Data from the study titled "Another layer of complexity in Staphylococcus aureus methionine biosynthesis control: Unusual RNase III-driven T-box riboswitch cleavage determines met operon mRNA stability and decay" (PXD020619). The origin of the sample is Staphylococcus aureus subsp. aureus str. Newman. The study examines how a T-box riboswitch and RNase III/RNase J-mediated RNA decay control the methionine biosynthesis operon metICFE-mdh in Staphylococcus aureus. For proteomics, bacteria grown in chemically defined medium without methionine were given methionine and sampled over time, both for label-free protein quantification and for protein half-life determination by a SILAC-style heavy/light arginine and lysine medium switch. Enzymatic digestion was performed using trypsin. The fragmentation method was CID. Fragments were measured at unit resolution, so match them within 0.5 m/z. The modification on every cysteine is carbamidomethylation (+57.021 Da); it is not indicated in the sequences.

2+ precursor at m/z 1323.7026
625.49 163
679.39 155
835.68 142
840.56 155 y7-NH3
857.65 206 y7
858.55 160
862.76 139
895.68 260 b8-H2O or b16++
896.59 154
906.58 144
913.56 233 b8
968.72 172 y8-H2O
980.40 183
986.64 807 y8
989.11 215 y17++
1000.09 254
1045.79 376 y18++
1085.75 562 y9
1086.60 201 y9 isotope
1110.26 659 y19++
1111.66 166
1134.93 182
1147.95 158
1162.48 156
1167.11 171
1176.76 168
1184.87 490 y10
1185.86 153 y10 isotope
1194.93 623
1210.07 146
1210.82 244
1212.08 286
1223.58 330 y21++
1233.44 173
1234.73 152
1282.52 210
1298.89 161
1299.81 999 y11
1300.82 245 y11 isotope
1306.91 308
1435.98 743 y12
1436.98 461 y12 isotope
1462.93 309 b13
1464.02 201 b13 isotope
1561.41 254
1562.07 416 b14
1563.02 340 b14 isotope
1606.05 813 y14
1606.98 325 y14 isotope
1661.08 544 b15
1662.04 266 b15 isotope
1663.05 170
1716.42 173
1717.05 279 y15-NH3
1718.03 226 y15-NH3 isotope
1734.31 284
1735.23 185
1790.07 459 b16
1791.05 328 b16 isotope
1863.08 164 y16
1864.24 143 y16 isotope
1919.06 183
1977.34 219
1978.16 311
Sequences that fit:
  SNILELNEQGIK(+8.01)DVVEQQFEVAK(+8.01), 99%
Modified residues: a heavy SILAC label on K12 and a heavy SILAC label on K23
Elemental formula: C103[13C]12H188N26[15N]4O40
Calculated mass: 2645.3883 Da
Error: +0.9 ppm
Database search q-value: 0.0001
Source protein: Fructose-bisphosphate aldolase class 1 (fda, A6QK93)
Protein positions: 141-163
Precursor neutral mass: 2645.391 Da
Order not shown by the fragments: S1-N2, G10-I11, Q17-K23